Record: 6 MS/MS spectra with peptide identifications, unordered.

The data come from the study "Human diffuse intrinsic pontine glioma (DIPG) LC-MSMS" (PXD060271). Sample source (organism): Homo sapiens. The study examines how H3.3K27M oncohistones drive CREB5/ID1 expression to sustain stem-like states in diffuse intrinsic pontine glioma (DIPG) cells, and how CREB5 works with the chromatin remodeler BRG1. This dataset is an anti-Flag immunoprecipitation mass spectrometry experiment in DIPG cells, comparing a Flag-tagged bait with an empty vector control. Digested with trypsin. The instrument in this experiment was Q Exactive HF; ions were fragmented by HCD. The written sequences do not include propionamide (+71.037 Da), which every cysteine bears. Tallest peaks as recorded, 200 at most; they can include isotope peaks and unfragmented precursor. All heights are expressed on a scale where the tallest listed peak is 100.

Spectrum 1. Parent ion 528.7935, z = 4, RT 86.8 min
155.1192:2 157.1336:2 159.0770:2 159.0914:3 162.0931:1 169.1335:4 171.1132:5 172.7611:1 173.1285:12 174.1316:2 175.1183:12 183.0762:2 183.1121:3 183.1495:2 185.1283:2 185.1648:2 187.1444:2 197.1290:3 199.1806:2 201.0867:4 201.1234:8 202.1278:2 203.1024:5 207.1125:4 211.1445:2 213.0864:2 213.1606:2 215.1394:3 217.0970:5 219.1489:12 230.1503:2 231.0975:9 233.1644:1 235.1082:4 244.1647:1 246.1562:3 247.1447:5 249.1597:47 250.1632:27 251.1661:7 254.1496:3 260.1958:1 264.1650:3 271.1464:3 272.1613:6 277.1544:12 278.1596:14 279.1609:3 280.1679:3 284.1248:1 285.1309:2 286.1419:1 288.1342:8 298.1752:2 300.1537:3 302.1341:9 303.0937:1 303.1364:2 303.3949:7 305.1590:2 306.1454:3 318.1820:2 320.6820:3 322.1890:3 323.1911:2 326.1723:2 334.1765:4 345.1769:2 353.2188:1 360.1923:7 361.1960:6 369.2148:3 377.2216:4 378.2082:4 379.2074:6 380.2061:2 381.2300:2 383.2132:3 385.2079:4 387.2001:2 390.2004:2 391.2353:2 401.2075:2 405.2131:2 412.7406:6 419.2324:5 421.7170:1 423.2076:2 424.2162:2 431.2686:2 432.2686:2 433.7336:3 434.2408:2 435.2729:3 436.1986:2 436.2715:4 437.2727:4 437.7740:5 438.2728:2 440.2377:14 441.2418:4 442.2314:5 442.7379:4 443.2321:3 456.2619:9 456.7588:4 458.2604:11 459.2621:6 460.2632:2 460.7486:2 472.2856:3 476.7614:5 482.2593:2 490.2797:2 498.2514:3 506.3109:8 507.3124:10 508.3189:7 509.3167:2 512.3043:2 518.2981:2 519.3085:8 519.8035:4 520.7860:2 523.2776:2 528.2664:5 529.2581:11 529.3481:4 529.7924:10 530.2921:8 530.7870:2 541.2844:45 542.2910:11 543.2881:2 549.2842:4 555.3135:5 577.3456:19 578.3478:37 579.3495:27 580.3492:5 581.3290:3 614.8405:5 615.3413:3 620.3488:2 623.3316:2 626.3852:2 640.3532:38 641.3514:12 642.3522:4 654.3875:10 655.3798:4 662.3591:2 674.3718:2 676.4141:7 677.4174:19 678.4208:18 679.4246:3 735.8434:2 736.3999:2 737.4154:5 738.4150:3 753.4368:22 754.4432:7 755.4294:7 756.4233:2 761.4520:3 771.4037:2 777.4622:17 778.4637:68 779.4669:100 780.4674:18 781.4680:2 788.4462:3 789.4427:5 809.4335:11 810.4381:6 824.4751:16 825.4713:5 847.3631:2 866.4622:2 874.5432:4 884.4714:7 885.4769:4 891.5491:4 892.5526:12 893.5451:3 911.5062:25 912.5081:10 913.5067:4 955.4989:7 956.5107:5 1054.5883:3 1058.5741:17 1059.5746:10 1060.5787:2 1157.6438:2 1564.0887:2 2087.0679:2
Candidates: {"TKDLPVTEAVFSALVTGHAR": "99%"}
Calculated monoisotopic mass: 2111.1375 Da; Precursor mass error: +3.5 ppm; Matched intensity: 34%; Protein's organism: Homo sapiens
Annotation: y1 175.1183, b2 230.1503, y2 246.1562, int(SAL-H2O) 254.1496, y5++ 271.1464, int(SAL) 272.1613, b5++ 278.1596, int(PVT-H2O) 280.1679, int(TEA-H2O) 284.1248, int(FSA-H2O) 288.1342, int(PVT) 298.1752, int(EAV) 300.1537, int(TEA) 302.1341, int(TEA) M+1 303.1364, int(FSA) 306.1454, int(AVF) 318.1820, y6++ 320.6820, int(DLP) 326.1723, int(VFS) 334.1765, b3 345.1769, b7-H2O++ 369.2148, y7++ 377.2216, y3 383.2132, int(AVFS) 405.2131, y8++ 412.7406, int(FSAL) 419.2324, y4-NH3 423.2076, b8-H2O++ 433.7336, y4 440.2377, y4 M+1 441.2418, y9++ 456.2619, b4 458.2604, b4 M+1 459.2621, b4 M+2 460.2632, y10-H2O++ 520.7860, y5-H2O 523.2776, y5 541.2844, y5 M+1 542.2910, b5 555.3135, y12++ 614.8405, y12++ M+1 615.3413, y6-NH3 623.3316, a6 626.3852, y6 640.3532, y6 M+1 641.3514, y6 M+2 642.3522, b6 654.3875, b7-H2O 737.4154, b7-H2O M+1 738.4150, y7 753.4368, y7 M+1 754.4432, b7 755.4294, y8 824.4751, y8 M+1 825.4713, b8-H2O 866.4622, b8 884.4714, b8 M+1 885.4769, y9 911.5062, y9 M+1 912.5081, y9 M+2 913.5067, b10 1054.5883, y10 1058.5741, y10 M+1 1059.5746, y10 M+2 1060.5787, y11 1157.6438

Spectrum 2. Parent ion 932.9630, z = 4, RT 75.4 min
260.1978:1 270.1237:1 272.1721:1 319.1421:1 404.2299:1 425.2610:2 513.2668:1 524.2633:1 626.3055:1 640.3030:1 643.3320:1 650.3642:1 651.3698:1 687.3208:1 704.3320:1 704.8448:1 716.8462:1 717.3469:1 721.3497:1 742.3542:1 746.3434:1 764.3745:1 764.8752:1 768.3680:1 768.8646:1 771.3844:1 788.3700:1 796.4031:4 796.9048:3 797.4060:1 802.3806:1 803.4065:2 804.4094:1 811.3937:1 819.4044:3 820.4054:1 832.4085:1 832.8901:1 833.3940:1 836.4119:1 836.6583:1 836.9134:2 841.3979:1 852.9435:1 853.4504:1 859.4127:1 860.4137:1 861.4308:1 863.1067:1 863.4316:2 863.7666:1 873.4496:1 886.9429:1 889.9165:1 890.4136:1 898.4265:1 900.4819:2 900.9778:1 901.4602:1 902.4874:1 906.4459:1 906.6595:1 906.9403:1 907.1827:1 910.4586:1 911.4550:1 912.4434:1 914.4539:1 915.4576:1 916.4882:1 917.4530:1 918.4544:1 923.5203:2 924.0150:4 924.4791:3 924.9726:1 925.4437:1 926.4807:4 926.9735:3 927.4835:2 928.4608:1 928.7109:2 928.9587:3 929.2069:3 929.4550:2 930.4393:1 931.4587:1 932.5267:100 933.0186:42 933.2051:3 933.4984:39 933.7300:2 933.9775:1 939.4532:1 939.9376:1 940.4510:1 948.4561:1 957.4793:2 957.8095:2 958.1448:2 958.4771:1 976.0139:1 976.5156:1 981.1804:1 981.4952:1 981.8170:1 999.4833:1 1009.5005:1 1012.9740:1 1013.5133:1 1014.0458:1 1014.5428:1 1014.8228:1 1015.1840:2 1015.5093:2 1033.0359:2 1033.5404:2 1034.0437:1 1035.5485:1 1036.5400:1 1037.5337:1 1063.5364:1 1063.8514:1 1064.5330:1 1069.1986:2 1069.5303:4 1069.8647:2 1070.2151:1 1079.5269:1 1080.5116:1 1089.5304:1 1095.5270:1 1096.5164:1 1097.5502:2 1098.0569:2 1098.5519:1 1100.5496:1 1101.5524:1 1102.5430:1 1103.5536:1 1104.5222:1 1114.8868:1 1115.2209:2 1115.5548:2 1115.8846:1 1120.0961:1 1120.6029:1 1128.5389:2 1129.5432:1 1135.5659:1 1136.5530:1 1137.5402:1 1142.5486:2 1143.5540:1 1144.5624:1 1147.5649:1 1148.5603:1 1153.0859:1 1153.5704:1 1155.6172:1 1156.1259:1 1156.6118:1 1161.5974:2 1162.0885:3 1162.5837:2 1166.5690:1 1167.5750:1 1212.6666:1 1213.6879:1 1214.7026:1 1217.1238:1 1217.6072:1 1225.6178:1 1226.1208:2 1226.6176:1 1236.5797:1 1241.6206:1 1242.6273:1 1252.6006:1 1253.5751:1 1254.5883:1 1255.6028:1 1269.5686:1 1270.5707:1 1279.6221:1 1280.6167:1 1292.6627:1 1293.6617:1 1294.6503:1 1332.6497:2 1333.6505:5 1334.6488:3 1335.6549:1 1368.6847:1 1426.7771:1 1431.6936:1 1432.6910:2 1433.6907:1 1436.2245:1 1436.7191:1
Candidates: {"WTVHYTAPWHQQENVFLPTTRPPCVEDLHR": "99%"}
Calculated monoisotopic mass: 3727.8107 Da; Precursor mass error: +3.3 ppm; Matched intensity: 24%; Protein's organism: Homo sapiens
Annotation: b2-H2O 270.1237, y3 425.2610, b4 524.2633, b10++ 640.3030, int(PTTRPP) 650.3642, b5 687.3208, b11++ 704.3320, b12++ 768.3680, b12++ M+1 768.8646, b6 788.3700, y13++ 796.4031, y13++ M+1 796.9048, y13++ M+2 797.4060, b13++ 832.8901, b13++ M+1 833.3940, y27++++ 836.4119, y27++++ M+1 836.6583, y27++++ M+2 836.9134, b7-H2O 841.3979, y14++ 852.9435, y14++ M+1 853.4504, b7 859.4127, b7 M+1 860.4137, y21+++ 863.1067, b14++ 889.9165, b14++ M+1 890.4136, y15++ 926.4807, precursor-H2O++++ 928.4608, precursor-NH3++++ 928.7109, precursor-NH3++++ M+1 928.9587, precursor-NH3++++ M+2 929.2069, precursor-NH3++++ M+3 929.4550, b15-H2O++ 930.4393, b15++ 939.4532, y23+++ 957.4793, y23+++ M+1 957.8095, y23+++ M+2 958.1448, y23+++ M+3 958.4771, y16++ 976.0139, y16++ M+1 976.5156, b16++ 1012.9740, y25+++ 1014.8228, y17++ 1033.0359, y17++ M+1 1033.5404, y17++ M+2 1034.0437, b26+++ 1063.8514, y26+++ 1069.1986, y26+++ M+1 1069.5303, y26+++ M+2 1069.8647, y18++ 1097.5502, y18++ M+1 1098.0569, y18++ M+2 1098.5519, y27+++ 1114.8868, y27+++ M+1 1115.2209, y27+++ M+2 1115.5548, y27+++ M+3 1115.8846, y9 1136.5530, b9 1142.5486, b9 M+1 1143.5540, b9 M+2 1144.5624, y19-NH3++ 1153.0859, y19++ 1161.5974, y20-NH3++ 1217.1238, y20++ 1225.6178, y20++ M+1 1226.1208, y20++ M+2 1226.6176, b10 1279.6221, b10 M+1 1280.6167, y10 1292.6627, y10 M+1 1293.6617

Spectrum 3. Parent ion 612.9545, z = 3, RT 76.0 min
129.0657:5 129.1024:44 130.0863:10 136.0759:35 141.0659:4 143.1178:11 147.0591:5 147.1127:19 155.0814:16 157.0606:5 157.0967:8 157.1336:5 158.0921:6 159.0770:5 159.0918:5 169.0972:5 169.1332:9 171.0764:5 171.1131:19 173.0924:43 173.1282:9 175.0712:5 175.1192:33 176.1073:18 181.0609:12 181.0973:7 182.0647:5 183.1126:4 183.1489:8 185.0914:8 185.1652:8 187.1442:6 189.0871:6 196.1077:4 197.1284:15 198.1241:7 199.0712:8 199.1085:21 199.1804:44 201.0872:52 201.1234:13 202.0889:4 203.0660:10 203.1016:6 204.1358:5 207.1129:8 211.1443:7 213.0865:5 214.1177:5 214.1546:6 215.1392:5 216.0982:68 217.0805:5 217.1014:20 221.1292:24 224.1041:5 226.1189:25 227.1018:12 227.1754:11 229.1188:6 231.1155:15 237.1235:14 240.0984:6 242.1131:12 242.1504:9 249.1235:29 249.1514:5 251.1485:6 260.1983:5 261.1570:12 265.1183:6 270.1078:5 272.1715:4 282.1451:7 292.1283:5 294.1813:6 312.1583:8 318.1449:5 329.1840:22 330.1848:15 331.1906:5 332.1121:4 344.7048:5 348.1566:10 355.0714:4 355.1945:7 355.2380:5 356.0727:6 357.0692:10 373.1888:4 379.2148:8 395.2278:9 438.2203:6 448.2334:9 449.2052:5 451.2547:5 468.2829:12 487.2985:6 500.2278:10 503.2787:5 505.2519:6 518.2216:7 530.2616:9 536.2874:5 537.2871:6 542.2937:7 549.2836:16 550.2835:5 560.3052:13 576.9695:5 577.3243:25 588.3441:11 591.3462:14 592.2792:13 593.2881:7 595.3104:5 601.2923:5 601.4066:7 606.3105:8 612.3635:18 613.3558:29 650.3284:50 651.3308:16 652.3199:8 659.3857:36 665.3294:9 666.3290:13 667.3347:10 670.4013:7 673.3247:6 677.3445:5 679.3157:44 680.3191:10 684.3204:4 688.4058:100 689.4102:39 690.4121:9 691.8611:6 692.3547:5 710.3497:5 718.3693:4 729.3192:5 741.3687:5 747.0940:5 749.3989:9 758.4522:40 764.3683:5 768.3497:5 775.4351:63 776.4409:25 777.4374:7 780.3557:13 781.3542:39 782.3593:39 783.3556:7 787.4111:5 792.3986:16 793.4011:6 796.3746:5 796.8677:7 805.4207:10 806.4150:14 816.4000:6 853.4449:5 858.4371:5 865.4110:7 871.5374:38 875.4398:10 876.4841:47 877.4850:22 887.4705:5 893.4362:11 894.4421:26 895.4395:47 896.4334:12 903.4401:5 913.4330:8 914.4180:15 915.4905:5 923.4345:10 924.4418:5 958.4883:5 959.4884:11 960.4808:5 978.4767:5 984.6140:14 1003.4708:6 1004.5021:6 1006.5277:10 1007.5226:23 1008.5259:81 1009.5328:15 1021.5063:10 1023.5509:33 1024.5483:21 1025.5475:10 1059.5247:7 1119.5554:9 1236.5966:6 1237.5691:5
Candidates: {"QETELSPEMISSGSWR": "90%"}
Calculated monoisotopic mass: 1835.8360 Da; Precursor mass error: +3.1 ppm; Matched intensity: 10%; Protein's organism: Homo sapiens
Annotation: y1-NH3 158.0921, imm. W 159.0918, y1 175.1192, b2-H2O 240.0984, y3 448.2334, y4 505.2519, y9-NH3++ 518.2216, y5 592.2792, y5 M+1 593.2881, b5 601.2923, y12-H2O++ 666.3290, y6 679.3157, y6 M+1 680.3191, b7-NH3 768.3497, y14-H2O++ 781.3542, y7 792.3986, y7 M+1 793.4011, b8 914.4180, y8 923.4345, y8 M+1 924.4418

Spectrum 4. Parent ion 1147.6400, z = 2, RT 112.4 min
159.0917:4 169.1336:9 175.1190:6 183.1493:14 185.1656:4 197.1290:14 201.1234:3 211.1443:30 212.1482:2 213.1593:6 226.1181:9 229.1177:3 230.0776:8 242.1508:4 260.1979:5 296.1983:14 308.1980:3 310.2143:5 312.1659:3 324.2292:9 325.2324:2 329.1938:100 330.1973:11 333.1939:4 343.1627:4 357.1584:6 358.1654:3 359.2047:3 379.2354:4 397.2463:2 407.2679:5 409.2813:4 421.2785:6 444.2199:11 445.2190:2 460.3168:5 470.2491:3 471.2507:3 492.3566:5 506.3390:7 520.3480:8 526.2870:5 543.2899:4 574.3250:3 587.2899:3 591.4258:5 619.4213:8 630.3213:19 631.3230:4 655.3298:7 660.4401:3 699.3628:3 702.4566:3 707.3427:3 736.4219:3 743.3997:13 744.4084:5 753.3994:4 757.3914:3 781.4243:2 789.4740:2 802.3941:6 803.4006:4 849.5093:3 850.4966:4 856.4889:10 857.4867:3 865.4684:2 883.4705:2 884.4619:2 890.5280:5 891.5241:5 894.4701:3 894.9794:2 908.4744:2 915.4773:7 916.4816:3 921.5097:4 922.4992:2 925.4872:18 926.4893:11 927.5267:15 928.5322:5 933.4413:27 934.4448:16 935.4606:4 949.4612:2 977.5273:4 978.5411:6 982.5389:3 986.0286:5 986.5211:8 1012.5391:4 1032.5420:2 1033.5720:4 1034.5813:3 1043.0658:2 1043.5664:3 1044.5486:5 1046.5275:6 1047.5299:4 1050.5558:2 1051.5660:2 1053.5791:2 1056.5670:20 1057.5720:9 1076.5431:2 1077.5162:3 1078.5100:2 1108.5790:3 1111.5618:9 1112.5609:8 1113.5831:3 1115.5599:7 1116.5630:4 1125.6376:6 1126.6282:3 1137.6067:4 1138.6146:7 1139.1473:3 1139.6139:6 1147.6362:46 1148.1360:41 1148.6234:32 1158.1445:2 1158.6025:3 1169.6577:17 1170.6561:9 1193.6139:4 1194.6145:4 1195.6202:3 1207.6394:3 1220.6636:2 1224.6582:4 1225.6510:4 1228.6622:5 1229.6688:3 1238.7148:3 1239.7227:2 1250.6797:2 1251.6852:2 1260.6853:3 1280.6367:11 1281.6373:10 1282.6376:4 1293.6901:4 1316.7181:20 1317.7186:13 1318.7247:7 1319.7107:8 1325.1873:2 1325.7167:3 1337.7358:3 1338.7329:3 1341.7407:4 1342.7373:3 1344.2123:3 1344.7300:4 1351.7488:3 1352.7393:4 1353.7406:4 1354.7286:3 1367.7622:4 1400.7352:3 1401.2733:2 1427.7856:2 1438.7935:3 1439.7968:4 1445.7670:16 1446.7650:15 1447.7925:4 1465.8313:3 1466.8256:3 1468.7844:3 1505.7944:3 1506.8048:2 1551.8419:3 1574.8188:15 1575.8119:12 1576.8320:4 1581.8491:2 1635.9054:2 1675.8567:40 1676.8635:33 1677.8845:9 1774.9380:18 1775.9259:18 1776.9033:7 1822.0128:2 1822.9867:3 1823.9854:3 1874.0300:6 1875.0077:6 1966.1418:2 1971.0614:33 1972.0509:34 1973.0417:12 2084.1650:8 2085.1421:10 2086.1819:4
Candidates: {"LPLPVVTEEFIEALLSVDPGR": "99%"}
Calculated monoisotopic mass: 2293.2569 Da; Precursor mass error: +3.7 ppm; Matched intensity: 58%; Protein's organism: Homo sapiens
Annotation: int(PV-CO) 169.1336, y1 175.1190, a2 183.1493, int(PV) 197.1290, int(VT) 201.1234, b2 211.1443, b2 M+1 212.1482, int(PVV) 296.1983, int(PLP) 308.1980, int(LPV) 310.2143, y3-NH3 312.1659, b3 324.2292, b3 M+1 325.2324, y3 329.1938, y3 M+1 330.1973, int(PVVT) 397.2463, int(PLPV) 407.2679, int(LPVV) 409.2813, b4 421.2785, y4 444.2199, y4 M+1 445.2190, a5 492.3566, b5 520.3480, int(PVVTE) 526.2870, y5 543.2899, a6 591.4258, b6 619.4213, y6 630.3213, y6 M+1 631.3230, int(PVVTEE) 655.3298, b7-H2O 702.4566, y7 743.3997, y7 M+1 744.4084, b8 849.5093, y8 856.4889, y8 M+1 857.4867, y9 927.5267, y9 M+1 928.5322, y18-NH3++ 977.5273, b9 978.5411, y18++ 986.0286, y19-H2O++ 1033.5720, y10 1056.5670, y10 M+1 1057.5720, b10 1125.6376, precursor-H2O++ 1138.6146, precursor++ 1147.6362, precursor++ M+1 1148.1360, y11 1169.6577, y11 M+1 1170.6561, b11 1238.7148, b11 M+1 1239.7227, y12 1316.7181, y12 M+1 1317.7186, y12 M+2 1318.7247, b12 1367.7622, b13 1438.7935, b13 M+1 1439.7968, y13 1445.7670, y13 M+1 1446.7650, b14 1551.8419, y14 1574.8188, y14 M+1 1575.8119, y15 1675.8567, y15 M+1 1676.8635, y16 1774.9380, y18 1971.0614, y18 M+1 1972.0509, y18 M+2 1973.0417, y19 2084.1650

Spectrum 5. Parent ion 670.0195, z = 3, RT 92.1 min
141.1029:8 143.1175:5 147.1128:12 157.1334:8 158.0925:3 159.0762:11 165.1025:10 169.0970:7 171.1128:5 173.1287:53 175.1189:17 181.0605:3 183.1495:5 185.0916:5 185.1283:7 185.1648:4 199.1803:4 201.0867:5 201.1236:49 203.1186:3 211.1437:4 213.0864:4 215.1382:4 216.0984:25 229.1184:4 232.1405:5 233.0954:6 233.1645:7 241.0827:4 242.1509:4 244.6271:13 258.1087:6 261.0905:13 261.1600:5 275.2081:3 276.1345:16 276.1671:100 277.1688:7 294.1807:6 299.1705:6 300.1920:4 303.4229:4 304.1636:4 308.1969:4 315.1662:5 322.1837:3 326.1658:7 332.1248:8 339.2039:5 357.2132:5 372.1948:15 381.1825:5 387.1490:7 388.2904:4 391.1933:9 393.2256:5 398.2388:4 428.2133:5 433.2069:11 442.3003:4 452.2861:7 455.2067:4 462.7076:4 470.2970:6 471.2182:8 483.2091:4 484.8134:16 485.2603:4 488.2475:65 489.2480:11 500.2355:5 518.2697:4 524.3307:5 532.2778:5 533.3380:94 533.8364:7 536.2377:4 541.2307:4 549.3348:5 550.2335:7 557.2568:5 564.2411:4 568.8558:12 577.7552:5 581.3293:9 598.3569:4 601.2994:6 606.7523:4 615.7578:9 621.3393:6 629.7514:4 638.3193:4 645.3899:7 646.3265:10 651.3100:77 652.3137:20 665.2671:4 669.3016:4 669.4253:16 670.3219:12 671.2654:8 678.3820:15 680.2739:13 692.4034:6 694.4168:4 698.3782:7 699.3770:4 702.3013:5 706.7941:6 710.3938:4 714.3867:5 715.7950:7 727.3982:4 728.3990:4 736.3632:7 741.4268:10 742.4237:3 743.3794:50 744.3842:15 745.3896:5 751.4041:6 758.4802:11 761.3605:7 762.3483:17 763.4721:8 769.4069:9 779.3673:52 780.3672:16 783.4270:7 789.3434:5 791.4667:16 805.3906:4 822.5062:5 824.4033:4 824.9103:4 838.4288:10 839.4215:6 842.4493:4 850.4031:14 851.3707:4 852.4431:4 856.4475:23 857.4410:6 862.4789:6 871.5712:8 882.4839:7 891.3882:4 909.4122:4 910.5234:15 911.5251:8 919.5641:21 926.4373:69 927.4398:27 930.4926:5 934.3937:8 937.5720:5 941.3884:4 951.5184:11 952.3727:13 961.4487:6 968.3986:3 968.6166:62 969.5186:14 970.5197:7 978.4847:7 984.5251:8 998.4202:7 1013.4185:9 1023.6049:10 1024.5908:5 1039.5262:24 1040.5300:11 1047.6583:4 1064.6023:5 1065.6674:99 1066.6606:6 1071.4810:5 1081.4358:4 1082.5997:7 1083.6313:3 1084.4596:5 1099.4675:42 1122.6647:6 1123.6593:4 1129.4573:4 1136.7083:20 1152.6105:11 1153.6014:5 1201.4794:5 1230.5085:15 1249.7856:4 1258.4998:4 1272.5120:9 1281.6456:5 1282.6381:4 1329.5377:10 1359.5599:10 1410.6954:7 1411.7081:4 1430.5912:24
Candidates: {"SLVGLQEELLFQYPDTR": "99%"}
Calculated monoisotopic mass: 2007.0313 Da; Precursor mass error: +2.7 ppm; Matched intensity: 41%; Protein's organism: Homo sapiens
Annotation: int(GL-CO) 143.1175, y1-NH3 158.0925, int(GL) 171.1128, a2 173.1287, y1 175.1189, int(PD-CO) 185.0916, b2 201.1236, int(PD) 213.0864, int(LF-CO) 233.1645, int(LQ) 242.1509, y4++ 244.6271, int(QE) 258.1087, int(LF) 261.1600, int(FQ) 276.1345, y2 276.1671, y2 M+1 277.1688, int(GLQ) 299.1705, b3 300.1920, b4-H2O 339.2039, b4 357.2132, y6-H2O++ 381.1825, int(QEE) 387.1490, y3 391.1933, int(VGLQ) 398.2388, int(GLQE) 428.2133, a5 442.3003, b5-H2O 452.2861, y7-NH3++ 455.2067, b5 470.2970, y4-NH3 471.2182, int(EELL) 485.2603, y4 488.2475, y4 M+1 489.2480, int(LQEE) 500.2355, b6-NH3 581.3293, b6 598.3569, y5 651.3100, y5 M+1 652.3137, b7 727.3982, y6-H2O 761.3605, y6-NH3 762.3483, y6 779.3673, y6 M+1 780.3672, b8-H2O 838.4288, b8-NH3 839.4215, b8 856.4475, y7-NH3 909.4122, y7 926.4373, y7 M+1 927.4398, b9-H2O 951.5184, b9 969.5186, b9 M+1 970.5197, y8 1039.5262, y8 M+1 1040.5300, b10-H2O 1064.6023, b10 1082.5997, y9 1152.6105, y10 1281.6456, y10 M+1 1282.6381, y11 1410.6954, y11 M+1 1411.7081

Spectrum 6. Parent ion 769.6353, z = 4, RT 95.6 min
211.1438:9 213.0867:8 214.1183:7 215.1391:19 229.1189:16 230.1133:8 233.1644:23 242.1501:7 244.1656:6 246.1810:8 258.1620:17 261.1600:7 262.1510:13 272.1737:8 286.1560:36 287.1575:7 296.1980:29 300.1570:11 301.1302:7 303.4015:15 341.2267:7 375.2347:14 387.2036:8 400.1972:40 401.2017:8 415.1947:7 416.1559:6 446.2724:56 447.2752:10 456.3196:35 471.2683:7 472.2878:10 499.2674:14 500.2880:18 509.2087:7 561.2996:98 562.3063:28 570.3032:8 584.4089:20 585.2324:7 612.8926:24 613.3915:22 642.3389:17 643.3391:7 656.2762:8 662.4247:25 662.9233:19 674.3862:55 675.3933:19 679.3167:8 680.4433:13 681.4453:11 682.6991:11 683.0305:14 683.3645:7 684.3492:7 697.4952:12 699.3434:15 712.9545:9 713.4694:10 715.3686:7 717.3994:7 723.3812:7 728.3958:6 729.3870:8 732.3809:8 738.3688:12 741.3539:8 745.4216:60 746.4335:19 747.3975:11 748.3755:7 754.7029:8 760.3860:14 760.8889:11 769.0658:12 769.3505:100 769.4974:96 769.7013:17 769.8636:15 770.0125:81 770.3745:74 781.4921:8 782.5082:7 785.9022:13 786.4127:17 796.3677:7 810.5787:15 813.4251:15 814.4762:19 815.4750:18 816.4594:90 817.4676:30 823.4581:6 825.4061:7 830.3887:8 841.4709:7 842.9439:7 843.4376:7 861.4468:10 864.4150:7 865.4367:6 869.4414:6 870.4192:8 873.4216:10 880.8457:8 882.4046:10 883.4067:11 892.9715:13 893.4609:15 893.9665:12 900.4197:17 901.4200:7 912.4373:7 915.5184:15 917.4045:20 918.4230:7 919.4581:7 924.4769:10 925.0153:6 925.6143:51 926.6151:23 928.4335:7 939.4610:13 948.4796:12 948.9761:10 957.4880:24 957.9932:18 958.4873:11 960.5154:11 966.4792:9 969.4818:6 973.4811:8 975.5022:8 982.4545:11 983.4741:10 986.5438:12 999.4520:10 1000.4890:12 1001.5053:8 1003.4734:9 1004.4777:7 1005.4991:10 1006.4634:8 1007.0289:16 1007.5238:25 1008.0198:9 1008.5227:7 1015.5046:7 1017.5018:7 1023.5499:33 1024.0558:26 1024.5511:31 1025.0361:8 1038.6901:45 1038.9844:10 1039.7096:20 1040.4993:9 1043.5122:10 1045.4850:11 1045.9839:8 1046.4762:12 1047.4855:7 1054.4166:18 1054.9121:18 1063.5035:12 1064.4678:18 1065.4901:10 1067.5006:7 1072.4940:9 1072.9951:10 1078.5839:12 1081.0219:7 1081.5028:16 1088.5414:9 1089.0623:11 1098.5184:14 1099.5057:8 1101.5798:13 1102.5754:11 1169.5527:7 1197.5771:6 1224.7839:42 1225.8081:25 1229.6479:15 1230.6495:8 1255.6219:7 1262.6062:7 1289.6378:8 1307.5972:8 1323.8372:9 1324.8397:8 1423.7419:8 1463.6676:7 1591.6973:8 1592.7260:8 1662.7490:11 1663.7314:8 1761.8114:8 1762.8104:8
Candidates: {"VWNVAENSYVETLFGHQDAVAALDALSR": "99%"}
Calculated monoisotopic mass: 3074.5098 Da; Precursor mass error: +0.8 ppm; Matched intensity: 34%; Protein's organism: Homo sapiens
Annotation: int(NV) 214.1183, int(TL) 215.1391, int(VE) 229.1189, int(LF-CO) 233.1644, int(AVA) 242.1501, a2 258.1620, int(LF) 261.1600, y2 262.1510, b2 286.1560, b2 M+1 287.1575, int(VAE) 300.1570, int(WN) 301.1302, y3 375.2347, b3 400.1972, b3 M+1 401.2017, y4 446.2724, y4 M+1 447.2752, a4 471.2683, b4 499.2674, y5 561.2996, y5 M+1 562.3063, b5 570.3032, y6 674.3862, y6 M+1 675.3933, b6 699.3434, y7-NH3 728.3958, y7 745.4216, y15++ 785.9022, b7-NH3 796.3677, y8 816.4594, y8 M+1 817.4676, b8-H2O 882.4046, b8-NH3 883.4067, y17++ 892.9715, b8 900.4197, b8 M+1 901.4200, y9 915.5184, y18-H2O++ 948.4796, y18-H2O++ M+1 948.9761, y18++ 957.4880, y18++ M+1 957.9932, y18++ M+2 958.4873, y19++ 1007.0289, y19++ M+1 1007.5238, y19++ M+2 1008.0198, y19++ M+3 1008.5227, b18++ 1045.4850, b18++ M+1 1045.9839, b18++ M+2 1046.4762, b19-NH3++ 1072.4940, b19-NH3++ M+1 1072.9951, y20++ 1088.5414, y11 1101.5798, y11 M+1 1102.5754, y12 1229.6479, y12 M+1 1230.6495, y14 1423.7419